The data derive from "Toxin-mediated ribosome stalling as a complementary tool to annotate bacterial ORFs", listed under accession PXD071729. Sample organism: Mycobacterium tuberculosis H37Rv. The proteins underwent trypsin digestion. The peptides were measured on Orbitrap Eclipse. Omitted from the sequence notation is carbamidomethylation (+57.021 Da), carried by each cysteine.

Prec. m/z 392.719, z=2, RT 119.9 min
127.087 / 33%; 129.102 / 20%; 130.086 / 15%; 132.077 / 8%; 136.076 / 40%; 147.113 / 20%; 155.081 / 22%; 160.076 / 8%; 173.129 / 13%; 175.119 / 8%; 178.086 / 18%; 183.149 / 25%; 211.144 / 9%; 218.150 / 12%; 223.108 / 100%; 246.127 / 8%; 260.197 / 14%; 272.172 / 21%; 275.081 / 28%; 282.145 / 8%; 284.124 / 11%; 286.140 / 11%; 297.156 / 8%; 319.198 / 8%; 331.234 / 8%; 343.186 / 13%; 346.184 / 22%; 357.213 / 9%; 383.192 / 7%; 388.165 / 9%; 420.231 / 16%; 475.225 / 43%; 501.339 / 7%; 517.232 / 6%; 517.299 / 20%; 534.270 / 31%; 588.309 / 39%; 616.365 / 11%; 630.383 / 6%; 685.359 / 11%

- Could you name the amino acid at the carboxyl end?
  Arginine [R].

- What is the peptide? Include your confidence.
  1. VPLEGGGR (almost certain, 99%)

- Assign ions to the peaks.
  475.225 = y5; 588.309 = y6; 346.184 = y4; 343.186 = y7++; 685.359 = y7; 175.119 = y1